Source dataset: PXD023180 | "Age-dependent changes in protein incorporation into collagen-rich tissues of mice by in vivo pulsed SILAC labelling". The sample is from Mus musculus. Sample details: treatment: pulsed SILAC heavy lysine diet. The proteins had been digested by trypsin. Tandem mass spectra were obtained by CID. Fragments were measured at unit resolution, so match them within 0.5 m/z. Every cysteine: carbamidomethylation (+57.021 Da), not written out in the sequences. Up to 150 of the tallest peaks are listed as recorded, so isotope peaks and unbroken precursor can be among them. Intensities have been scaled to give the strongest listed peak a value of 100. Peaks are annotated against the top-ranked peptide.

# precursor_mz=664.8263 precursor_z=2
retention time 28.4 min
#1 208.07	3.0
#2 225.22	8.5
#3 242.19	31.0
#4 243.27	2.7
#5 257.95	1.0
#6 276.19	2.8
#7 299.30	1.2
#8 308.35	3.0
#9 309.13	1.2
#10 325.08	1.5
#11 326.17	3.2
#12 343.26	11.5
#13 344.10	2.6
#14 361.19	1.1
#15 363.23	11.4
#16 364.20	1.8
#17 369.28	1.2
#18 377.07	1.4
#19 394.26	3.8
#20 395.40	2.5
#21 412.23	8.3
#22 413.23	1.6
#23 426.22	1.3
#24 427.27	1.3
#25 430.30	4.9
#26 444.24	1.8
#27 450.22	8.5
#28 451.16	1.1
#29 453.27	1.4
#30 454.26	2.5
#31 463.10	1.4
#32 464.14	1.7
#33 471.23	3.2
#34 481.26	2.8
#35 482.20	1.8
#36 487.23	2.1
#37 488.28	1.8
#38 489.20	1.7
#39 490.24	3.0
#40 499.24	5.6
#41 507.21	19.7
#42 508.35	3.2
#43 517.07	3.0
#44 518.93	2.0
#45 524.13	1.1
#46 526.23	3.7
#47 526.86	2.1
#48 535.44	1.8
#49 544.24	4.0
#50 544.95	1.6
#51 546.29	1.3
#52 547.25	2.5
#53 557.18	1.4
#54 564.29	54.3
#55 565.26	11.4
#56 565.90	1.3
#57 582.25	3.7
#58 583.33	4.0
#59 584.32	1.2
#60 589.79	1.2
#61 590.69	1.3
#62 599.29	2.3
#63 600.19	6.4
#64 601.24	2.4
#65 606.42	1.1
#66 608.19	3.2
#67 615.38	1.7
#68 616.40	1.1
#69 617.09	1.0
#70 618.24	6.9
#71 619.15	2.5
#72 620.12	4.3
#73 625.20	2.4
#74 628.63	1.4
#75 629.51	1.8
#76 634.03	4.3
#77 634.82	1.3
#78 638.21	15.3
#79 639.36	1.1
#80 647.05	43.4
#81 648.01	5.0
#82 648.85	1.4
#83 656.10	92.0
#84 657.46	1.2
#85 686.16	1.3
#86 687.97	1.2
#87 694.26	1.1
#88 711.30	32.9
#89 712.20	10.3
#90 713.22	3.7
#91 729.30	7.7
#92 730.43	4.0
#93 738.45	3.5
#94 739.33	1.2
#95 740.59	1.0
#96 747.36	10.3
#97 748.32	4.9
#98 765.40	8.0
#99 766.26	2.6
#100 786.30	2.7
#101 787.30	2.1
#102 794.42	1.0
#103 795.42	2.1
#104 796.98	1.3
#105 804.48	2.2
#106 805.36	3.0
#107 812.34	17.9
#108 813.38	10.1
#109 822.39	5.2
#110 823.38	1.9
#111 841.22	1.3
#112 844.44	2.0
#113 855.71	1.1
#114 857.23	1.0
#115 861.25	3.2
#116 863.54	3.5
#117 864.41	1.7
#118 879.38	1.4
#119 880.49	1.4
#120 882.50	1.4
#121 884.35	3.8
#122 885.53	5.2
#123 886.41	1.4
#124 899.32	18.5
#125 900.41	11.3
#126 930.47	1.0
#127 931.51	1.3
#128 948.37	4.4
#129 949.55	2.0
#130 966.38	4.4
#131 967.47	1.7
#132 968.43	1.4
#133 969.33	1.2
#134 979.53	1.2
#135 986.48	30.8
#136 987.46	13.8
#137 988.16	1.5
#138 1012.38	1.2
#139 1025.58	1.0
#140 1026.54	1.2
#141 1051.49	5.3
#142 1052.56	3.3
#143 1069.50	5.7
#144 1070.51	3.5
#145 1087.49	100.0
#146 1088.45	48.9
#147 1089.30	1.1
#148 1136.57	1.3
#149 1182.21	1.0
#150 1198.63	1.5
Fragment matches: 225.22: b2-NH3, 242.19: b2, 276.19: y2, 326.17: b3-NH3, 343.26: b3, 363.23: y3, 364.20: y3 13C, 412.23: b4-H2O, 430.30: b4, 450.22: y4, 451.16: y4 13C, 490.24: y5-NH3, 499.24: b5-H2O, 507.21: y5, 508.35: y5 13C, 544.24: y11++, 547.25: y6-NH3, 564.29: y6, 565.26: y6 13C, 618.24: b6, 619.15: b6 13C, 656.10: precursor-H2O++, 711.30: y7, 712.20: y7 13C, 747.36: b7-H2O, 765.40: b7, 766.26: b7 13C, 795.42: y8-NH3, 804.48: b8-H2O, 805.36: b8-NH3, 812.34: y8, 813.38: y8 13C, 822.39: b8, 823.38: b8 13C, 899.32: y9, 900.41: y9 13C, 948.37: b10-H2O, 949.55: b10-H2O 13C, 966.38: b10, 967.47: b10 13C, 986.48: y10, 987.46: y10 13C, 1069.50: y11-H2O, 1087.49: y11, 1088.45: y11 13C
Sequence: LQTSSTFGGSSTR
Confidence: confident, 99%
Modified residues: none; Elemental formula: C54H89N17O22; Matched intensity: 70%; Bond coverage: 10 of 12